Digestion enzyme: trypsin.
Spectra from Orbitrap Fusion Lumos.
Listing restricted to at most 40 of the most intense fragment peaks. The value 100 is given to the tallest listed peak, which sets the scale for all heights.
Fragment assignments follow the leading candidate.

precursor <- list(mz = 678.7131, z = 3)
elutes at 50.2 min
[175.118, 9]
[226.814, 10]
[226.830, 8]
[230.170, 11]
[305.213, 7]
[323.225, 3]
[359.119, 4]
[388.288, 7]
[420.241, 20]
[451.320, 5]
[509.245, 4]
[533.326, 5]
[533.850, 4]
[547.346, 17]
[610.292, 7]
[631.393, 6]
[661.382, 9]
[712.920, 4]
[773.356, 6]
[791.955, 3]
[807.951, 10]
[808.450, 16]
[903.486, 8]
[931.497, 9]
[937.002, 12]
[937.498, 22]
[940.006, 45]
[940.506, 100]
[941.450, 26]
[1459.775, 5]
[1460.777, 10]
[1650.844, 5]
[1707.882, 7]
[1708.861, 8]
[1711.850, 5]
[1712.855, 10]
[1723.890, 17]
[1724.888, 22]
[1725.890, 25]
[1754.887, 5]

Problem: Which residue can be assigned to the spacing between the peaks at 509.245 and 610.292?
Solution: A residue mass of 101.048, that of threonine (T), matches the observed gap of 101.047.

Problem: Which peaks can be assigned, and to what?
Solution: 175.118 is y1; 305.213 is cleaved tag; 420.241 is b1; 509.245 is y4; 533.326 is b2; 547.346 is b4 2+; 610.292 is y5; 631.393 is b6 2+; 661.382 is b3; 712.920 is b7 2+; 773.356 is y6; 791.955 is b9 2+; 807.951 is y11 2+; 808.450 is y11 2+ isotope; 941.450 is y8

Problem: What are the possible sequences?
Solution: (+304.21)-DLQK(+304.21)PAYTGYNR [99%]

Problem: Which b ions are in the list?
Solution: b1, b2, b3, b4, b6, b7 and b9.

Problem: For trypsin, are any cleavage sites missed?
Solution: Count: 0.

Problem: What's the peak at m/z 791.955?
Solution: The m/z 791.955 peak is b9 2+, meaning the first 9 residues (DLQKPAYTG), charge 2+.

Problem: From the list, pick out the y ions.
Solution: y1, y4, y5, y6, y8 and y11.